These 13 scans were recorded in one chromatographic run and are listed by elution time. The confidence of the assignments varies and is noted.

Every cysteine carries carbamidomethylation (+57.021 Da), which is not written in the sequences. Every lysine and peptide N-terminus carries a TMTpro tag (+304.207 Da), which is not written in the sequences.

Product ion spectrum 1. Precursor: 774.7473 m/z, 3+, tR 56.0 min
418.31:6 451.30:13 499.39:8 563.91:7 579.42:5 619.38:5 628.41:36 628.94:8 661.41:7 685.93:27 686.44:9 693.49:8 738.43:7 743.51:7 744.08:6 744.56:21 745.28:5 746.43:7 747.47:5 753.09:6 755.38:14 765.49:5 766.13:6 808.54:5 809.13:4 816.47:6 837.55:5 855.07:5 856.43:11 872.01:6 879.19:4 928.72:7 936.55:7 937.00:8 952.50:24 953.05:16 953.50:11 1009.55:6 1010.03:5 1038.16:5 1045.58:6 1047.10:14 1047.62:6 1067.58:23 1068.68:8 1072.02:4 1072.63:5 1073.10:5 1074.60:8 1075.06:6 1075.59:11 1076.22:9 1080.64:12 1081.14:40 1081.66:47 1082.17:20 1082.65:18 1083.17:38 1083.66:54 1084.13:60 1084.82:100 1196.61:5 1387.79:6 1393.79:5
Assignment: LCCVN[+0.9840]DEENKK 99%
Molecular formula: C79[13C]21H167N19[15N]6O32S2
Cleavages seen: 8 of 10
Fragment matches: b1 at 418.31 | y1 at 451.30 | y3^2 at 499.39 | y4^2 at 563.91 | y5^2 at 628.41 | y6^2 at 685.93 | b3 at 738.43 | y7^2 at 743.51 | b4 at 837.55 | b10^2 at 936.55 | b5 at 952.50 | y10^2 at 953.05 | b6 at 1067.58 | b6 isotope at 1068.68 | b7 at 1196.61

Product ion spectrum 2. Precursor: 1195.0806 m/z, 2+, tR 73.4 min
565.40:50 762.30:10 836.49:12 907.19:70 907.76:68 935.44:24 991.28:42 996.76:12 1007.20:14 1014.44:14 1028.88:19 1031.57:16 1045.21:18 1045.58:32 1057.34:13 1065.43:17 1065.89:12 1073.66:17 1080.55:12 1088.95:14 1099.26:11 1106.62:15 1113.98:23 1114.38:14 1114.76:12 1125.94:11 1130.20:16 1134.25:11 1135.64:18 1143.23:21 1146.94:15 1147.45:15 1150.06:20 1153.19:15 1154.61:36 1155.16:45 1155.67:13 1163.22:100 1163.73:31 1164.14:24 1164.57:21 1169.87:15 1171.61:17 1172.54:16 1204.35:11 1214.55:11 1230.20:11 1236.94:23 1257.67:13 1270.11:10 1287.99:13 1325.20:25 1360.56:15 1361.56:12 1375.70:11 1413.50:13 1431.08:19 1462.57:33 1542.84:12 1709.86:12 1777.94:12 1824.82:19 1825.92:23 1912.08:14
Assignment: FAAFGESSSSGTEM[+15.9949]N[+0.9840]NK 60%
Fragment matches: y2 at 565.40 | b7 at 1014.44 | y6 at 1057.34 | y7 at 1114.38 | b10-H2O at 1257.67 | y10 at 1375.70 | y11 at 1462.57 | b14 at 1709.86 | b15 at 1824.82 | b15 isotope at 1825.92

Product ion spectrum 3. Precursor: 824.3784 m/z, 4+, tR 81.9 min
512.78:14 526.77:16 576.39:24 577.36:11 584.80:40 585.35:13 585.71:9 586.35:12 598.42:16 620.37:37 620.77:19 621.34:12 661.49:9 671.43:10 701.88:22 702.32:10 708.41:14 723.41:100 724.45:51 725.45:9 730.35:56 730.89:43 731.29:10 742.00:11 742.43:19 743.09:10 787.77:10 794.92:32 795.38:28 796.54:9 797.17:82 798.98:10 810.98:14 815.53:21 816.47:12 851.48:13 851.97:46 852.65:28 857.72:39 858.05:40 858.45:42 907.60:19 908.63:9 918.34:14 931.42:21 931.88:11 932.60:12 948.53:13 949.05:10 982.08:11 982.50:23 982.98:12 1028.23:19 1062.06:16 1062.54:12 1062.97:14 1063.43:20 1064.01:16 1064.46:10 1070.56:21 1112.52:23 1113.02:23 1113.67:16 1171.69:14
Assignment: GDVFPSYTCTCLEGYAGSHCEM[+15.9949]K isolated at M+1 99%
Molecular formula: C128[13C]14H215N31[15N]4O46S4
Cleavages seen: 13 of 22
Fragment matches: b3 at 576.39 | b3 isotope at 577.36 | y7^2 at 584.80 | y2 at 598.42 | y8^2 at 620.37 | b4 at 723.41 | b4 isotope at 724.45 | y10^2 at 730.35 | y11^2 at 794.92 | b11^2 at 797.17 | y12^2 at 851.48 | y19^3 at 858.05 | b6 at 907.60 | b6 isotope at 908.63 | y13^2 at 931.42 | y14^2 at 982.08 | b15^2 at 1028.23 | y15^2 at 1062.06 | b16^2 at 1063.43 | b7 at 1070.56 | y16^2 at 1112.52 | b8 at 1171.69

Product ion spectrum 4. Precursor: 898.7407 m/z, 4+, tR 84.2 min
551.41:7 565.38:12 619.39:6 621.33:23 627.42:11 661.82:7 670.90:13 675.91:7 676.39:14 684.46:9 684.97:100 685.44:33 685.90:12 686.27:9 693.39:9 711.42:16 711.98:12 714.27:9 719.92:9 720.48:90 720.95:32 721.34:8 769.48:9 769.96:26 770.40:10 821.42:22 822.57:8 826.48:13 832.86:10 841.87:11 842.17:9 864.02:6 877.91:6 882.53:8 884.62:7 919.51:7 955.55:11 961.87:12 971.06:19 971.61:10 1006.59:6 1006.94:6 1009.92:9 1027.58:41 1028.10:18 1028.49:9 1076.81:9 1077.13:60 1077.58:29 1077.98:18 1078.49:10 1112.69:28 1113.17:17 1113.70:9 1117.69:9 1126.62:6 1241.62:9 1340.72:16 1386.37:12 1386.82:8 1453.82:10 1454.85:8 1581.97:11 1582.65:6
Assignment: TQGGSQTNYVLQTEELVAN[+0.9840]KQQNK 85% or TQGGSQTNYVLQTEELVANKQ[+0.9840]QNK 5%
Molecular formula: C136[13C]21H258N36[15N]6O52
Cleavages seen: 13 of 23
Fragment matches (best match): y2 at 565.38 | y5^2 at 627.42 | y3-NH3 at 676.39 | y6^2 at 684.97 | y3 at 693.39 | y7^2 at 720.48 | y8^2 at 769.96 | y4 at 821.42 | y4 isotope at 822.57 | y9^2 at 826.48 | b13^2 at 841.87 | y11^2 at 955.55 | b15^2 at 971.06 | b16^2 at 1027.58 | b17^2 at 1077.13 | b18^2 at 1112.69 | y14^2 at 1126.62 | b9 at 1241.62 | b10 at 1340.72 | b20^2 at 1386.37 | b11 at 1453.82 | b11 isotope at 1454.85 | b12 at 1581.97

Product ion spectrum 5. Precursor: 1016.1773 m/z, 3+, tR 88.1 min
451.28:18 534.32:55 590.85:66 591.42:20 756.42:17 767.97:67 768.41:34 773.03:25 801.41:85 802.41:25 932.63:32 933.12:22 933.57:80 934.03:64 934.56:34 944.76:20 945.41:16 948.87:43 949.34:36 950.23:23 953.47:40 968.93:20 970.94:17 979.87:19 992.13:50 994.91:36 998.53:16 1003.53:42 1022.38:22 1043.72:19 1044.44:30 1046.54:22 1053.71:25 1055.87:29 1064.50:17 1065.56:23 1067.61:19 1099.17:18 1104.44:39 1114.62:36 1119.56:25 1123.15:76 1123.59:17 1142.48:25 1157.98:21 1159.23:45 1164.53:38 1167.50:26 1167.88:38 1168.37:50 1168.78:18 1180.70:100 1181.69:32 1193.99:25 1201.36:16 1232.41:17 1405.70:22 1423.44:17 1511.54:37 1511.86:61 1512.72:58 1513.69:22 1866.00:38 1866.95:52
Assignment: NHNGLLNLPQEPYSFSEPAQQAMR isolated at M+1 75%
Fragment matches: b7^2 at 534.32 | b8^2 at 590.85 | y13^2 at 756.42 | b11^2 at 767.97 | y7 at 801.41 | y7 isotope at 802.41 | b14-H2O^2 at 932.63 | y16^2 at 933.57 | b6 at 953.47 | b7 at 1067.61 | b17^2 at 1123.15 | y10 at 1164.53 | b8 at 1180.70 | b8 isotope at 1181.69 | b10 at 1405.70 | y13 at 1511.86 | y13 isotope at 1512.72 | y16 at 1866.00 | y16 isotope at 1866.95

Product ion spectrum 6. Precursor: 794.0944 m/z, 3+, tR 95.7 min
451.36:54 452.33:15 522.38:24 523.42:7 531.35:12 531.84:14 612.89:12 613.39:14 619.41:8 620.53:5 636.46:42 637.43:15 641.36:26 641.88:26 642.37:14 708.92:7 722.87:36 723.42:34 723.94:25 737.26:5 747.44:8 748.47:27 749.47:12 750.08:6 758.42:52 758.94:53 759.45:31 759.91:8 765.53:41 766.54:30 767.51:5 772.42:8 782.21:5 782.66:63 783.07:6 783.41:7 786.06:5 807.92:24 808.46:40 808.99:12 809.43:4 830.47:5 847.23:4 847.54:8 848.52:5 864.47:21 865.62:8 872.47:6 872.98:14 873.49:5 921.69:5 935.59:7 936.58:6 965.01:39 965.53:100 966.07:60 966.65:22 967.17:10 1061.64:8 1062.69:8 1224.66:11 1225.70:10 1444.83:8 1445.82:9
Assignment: DLTLDQAYGYAVENAK isolated at M+1 90%
Molecular formula: C94[13C]14H169N21[15N]4O34
Cleavages seen: 9 of 15
Fragment matches: y1 at 451.36 | y1 isotope at 452.33 | y2 at 522.38 | y2 isotope at 523.42 | b7^2 at 531.35 | b8^2 at 612.89 | y3-NH3 at 619.41 | y3 at 636.46 | y3 isotope at 637.43 | b9^2 at 641.36 | b10^2 at 722.87 | y4-NH3 at 748.47 | y4-NH3 isotope at 749.47 | b11^2 at 758.42 | y4 at 765.53 | b12^2 or y12-H2O^2 at 807.92 | y5-NH3 at 847.54 | y5-NH3 isotope at 848.52 | y5 at 864.47 | y5 isotope at 865.62 | b13^2 at 872.47 | y6 at 935.59 | b15^2 at 965.01 | b7 at 1061.64 | b8 at 1224.66 | b10 at 1444.83 | b10 isotope at 1445.82

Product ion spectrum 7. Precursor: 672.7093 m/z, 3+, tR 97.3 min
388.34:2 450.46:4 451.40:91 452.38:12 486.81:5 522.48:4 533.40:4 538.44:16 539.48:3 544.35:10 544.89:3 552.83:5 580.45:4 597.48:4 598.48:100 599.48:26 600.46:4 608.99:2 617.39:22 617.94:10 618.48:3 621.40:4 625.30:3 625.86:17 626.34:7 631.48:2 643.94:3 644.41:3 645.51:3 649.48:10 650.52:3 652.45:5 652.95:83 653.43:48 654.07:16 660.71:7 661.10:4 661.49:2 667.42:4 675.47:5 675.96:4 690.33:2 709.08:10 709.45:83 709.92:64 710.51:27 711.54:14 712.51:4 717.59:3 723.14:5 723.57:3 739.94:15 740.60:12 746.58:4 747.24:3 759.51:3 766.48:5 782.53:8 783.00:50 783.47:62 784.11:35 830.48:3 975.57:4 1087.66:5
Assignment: IN[+0.9840]LNSEEEALFK 25% or INLNSEEEALFK isolated at M+1 20% or INLN[+0.9840]SEEEALFK 15%
Fragment matches (best match): y1 at 451.40 | y1 isotope at 452.38 | b2 at 533.40 | b7-H2O^2 at 544.35 | y2-H2O at 580.45 | y2 at 598.48 | y2 isotope at 599.48 | b8^2 at 617.94 | b9^2 at 653.43 | b10^2 at 709.92 | y3 at 711.54 | y3 isotope at 712.51 | y4 at 782.53 | b11^2 at 783.47 | b5-NH3 at 830.48 | b7-H2O at 1087.66

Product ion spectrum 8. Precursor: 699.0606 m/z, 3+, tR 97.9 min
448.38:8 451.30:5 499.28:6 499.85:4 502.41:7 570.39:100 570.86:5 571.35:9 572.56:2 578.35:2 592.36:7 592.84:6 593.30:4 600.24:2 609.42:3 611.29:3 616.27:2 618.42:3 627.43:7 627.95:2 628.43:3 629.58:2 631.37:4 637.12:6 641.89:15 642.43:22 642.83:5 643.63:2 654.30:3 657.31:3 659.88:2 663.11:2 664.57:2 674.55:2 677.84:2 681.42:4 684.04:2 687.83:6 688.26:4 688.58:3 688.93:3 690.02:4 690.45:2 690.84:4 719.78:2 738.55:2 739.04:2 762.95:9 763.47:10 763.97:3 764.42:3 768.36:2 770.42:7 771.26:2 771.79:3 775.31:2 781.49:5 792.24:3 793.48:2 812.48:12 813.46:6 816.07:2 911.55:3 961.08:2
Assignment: HLEVDVWVIEPQGIR isolated at M+1 45%
Fragment matches: y5 at 570.39 | b8^2 at 641.89 | b10^2 at 762.95 | y7 at 812.48 | y7 isotope at 813.46 | y8 at 911.55

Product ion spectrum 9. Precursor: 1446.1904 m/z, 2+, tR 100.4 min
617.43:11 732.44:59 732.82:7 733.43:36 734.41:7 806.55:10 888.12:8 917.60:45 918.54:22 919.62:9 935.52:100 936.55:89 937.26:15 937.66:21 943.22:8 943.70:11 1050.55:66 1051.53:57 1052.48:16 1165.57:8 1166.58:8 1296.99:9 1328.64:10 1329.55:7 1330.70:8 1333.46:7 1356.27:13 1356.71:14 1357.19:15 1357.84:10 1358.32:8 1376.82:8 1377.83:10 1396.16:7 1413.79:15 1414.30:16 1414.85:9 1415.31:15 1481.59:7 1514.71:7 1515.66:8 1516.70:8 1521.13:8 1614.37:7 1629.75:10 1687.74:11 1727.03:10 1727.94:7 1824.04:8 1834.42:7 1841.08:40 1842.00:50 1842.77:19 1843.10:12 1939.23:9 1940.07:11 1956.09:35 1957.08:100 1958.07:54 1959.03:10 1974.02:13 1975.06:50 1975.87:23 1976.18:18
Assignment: NVVDGEPFTNWYDN[+0.9840]GSNQVAFGR 80%
Fragment matches: b3 at 617.43 | b4 at 732.44 | y9 at 935.52 | y10 at 1050.55 | y11 at 1165.57 | y12 at 1328.64 | y12 isotope at 1329.55 | b10 at 1377.83 | y13 at 1514.71 | y13 isotope at 1515.66 | b12 at 1727.03 | b12 isotope at 1727.94 | b13 at 1842.00 | b14 at 1957.08 | b14 isotope at 1958.07 | y17 at 1974.02

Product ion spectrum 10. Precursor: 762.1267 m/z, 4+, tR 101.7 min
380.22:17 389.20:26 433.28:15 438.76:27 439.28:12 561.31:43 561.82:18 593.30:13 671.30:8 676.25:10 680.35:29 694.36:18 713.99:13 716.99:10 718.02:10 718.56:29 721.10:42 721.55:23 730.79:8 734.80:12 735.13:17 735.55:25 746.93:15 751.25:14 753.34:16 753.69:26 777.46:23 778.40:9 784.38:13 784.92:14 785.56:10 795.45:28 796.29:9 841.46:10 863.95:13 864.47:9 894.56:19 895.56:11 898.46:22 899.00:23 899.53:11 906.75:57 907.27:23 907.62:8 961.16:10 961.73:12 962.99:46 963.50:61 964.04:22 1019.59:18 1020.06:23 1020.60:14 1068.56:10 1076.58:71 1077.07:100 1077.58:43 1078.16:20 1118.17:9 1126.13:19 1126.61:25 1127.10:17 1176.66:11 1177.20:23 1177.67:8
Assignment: QCTTVNLEDLVVAHHEMGHIQYF 99%
Molecular formula: C128[13C]7H206N34[15N]2O40S2
Cleavages seen: 11 of 22
Fragment matches: b1 at 433.28 | y14^3 or b7^2 at 561.31 | b2 at 593.30 | b3 at 694.36 | y12^2 at 735.13 | b4-H2O at 777.46 | b4-H2O isotope at 778.40 | y13^2 at 784.38 | b4 at 795.45 | b4 isotope at 796.29 | b5 at 894.56 | y15^2 at 898.46 | b21^3 at 906.75 | y16^2 at 962.99 | y17^2 at 1019.59 | y19^2 at 1126.13 | y20^2 at 1176.66

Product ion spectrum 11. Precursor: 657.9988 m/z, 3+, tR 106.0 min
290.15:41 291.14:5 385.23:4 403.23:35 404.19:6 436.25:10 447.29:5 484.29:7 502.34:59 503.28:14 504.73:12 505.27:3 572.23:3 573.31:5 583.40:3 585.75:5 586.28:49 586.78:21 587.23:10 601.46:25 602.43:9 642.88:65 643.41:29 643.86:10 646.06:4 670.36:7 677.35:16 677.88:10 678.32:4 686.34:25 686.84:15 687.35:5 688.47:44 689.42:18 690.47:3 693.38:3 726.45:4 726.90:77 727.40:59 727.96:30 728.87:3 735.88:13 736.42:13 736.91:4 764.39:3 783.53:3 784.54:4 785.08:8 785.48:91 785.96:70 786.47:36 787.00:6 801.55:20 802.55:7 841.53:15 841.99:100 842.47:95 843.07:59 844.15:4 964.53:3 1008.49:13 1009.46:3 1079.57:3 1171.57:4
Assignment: MPCAEDYLSVVLN[+0.9840]R 95%
Molecular formula: C79[13C]7H139N19[15N]2O27S2
Cleavages seen: 11 of 13
Fragment matches: y2 at 290.15 | y3-H2O at 385.23 | y3 at 403.23 | y3 isotope at 404.19 | b1 at 436.25 | y4-H2O at 484.29 | y4 at 502.34 | y4 isotope at 503.28 | b6^2 at 504.73 | y5-H2O at 583.40 | b7^2 at 586.28 | y5 at 601.46 | y5 isotope at 602.43 | b8^2 at 642.88 | y6-H2O at 670.36 | b9-H2O^2 at 677.35 | b9^2 at 686.34 | y6 at 688.47 | y6 isotope at 689.42 | b3 at 693.38 | b10-H2O^2 at 726.90 | b10^2 at 735.88 | b4 at 764.39 | y7-H2O at 783.53 | y7-NH3 at 784.54 | b11^2 at 785.48 | y7 at 801.55 | y7 isotope at 802.55 | b12^2 at 841.99 | y8 at 964.53 | b6 at 1008.49 | b6 isotope at 1009.46 | y9 at 1079.57 | b7 at 1171.57

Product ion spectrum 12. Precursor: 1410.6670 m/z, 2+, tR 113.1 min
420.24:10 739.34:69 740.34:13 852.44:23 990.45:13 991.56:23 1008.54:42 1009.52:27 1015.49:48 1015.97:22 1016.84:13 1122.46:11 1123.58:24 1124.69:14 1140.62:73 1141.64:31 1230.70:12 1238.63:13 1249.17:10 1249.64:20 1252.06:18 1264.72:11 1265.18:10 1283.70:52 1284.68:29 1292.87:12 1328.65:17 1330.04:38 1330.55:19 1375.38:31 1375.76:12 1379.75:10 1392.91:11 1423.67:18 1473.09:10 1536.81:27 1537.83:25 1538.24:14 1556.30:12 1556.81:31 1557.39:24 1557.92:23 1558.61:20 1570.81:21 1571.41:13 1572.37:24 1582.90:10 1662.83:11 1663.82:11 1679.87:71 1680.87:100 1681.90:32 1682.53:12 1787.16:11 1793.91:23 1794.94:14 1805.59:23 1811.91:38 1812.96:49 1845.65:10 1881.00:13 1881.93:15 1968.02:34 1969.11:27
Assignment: DGFDISSNPWICDQNLSDLYR isolated at M+1 99%
Molecular formula: C117[13C]7H184N30[15N]2O41S
Cleavages seen: 10 of 20
Fragment matches: b1 at 420.24 | b4 at 739.34 | b4 isotope at 740.34 | b5 at 852.44 | y8-NH3 at 991.56 | y8 at 1008.54 | y8 isotope at 1009.52 | y9 or b8-NH3 at 1123.58 | b8 at 1140.62 | b8 isotope at 1141.64 | y10 at 1283.70 | y10 isotope at 1284.68 | y11-NH3 at 1379.75 | b10 at 1423.67 | b11 at 1536.81 | b11 isotope at 1537.83 | y12 at 1582.90 | y13-NH3 at 1662.83 | y13-NH3 isotope at 1663.82 | y13 at 1679.87 | y14 at 1793.91 | y14 isotope at 1794.94 | b13 at 1811.91 | b13 isotope at 1812.96 | y15 at 1881.00 | y15 isotope at 1881.93 | y16 at 1968.02 | y16 isotope at 1969.11

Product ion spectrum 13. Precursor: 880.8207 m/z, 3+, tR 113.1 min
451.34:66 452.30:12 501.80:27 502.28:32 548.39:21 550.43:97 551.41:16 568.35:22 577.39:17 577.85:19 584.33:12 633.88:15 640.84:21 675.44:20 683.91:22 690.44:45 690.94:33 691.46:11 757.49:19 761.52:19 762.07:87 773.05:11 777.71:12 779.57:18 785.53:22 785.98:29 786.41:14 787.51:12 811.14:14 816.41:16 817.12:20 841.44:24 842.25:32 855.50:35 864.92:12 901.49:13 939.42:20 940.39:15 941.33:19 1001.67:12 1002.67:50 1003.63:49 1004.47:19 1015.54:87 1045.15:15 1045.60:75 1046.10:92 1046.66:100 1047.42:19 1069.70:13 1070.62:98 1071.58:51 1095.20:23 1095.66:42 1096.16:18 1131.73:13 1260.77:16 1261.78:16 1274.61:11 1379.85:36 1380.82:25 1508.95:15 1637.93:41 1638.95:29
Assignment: VFDEFQPLVEEPQNLVK isolated at M+1 40% or VFDEFQPLVEEPQN[+0.9840]LVK 30% or VFDEFQPLVEEPQ[+0.9840]NLVK 20%
Fragment matches (best match): y1 at 451.34 | y1 isotope at 452.30 | y2 at 550.43 | b8^2 at 640.84 | b9^2 at 690.44 | y4 at 777.71 | y11^2 at 785.53 | y6 at 1002.67 | y15^2 at 1045.15 | b6 at 1070.62 | b6 isotope at 1071.58 | b16^2 at 1095.20 | y7 at 1131.73 | y8 at 1260.77 | b9 at 1379.85 | b9 isotope at 1380.82 | b10 at 1508.95 | b11 at 1637.93 | b11 isotope at 1638.95

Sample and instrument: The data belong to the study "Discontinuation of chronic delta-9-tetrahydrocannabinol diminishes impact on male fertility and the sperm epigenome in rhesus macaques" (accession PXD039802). The material is from Macaca mulatta. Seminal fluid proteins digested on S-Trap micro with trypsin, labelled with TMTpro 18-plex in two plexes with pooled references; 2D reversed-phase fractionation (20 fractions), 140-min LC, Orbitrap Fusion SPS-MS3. The sample: run type: fraction series; material: seminal fluid; mixed conditions: pre-THC, moderate THC, heavy THC and post-discontinuation samples plus pooled reference. Cleavage enzyme: trypsin. These spectra were measured on Orbitrap Fusion. Fragment tolerance: 0.5 m/z.